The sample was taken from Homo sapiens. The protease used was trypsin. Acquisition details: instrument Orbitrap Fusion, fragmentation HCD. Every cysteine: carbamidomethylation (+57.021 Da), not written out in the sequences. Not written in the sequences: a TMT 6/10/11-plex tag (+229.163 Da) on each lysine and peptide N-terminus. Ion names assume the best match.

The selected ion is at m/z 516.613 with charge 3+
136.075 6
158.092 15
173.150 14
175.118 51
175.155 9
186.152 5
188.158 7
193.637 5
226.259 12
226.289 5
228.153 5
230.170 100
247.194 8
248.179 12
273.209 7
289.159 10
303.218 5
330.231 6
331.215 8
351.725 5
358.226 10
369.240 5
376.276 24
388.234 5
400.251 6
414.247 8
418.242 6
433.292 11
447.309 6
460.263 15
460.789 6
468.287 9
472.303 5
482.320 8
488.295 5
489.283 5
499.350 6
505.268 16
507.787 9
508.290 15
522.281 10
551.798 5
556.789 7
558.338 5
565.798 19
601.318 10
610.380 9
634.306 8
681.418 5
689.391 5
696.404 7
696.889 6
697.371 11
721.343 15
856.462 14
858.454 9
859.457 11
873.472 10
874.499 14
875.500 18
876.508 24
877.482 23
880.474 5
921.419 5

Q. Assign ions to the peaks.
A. 158.092 -> y1-NH3, 175.118 -> y1, 193.637 -> b1²⁺, 230.170 -> whole tag, 414.247 -> b5²⁺, 418.242 -> y4, 482.320 -> b2-NH3, 499.350 -> b2, 505.268 -> y5, 522.281 -> b7²⁺, 556.789 -> b8-H2O²⁺, 565.798 -> b8²⁺, 601.318 -> b9²⁺, 610.380 -> b3-NH3, 634.306 -> y6, 681.418 -> b4-NH3, 721.343 -> y7, 921.419 -> y9

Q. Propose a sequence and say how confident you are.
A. RLQAESESAATR (confident)

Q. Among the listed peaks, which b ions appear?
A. b1, b2, b5, b7, b8 and b9.

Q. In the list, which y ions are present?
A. y1, y4, y5, y6, y7 and y9.

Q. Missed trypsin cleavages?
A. It contains 1, located after R1.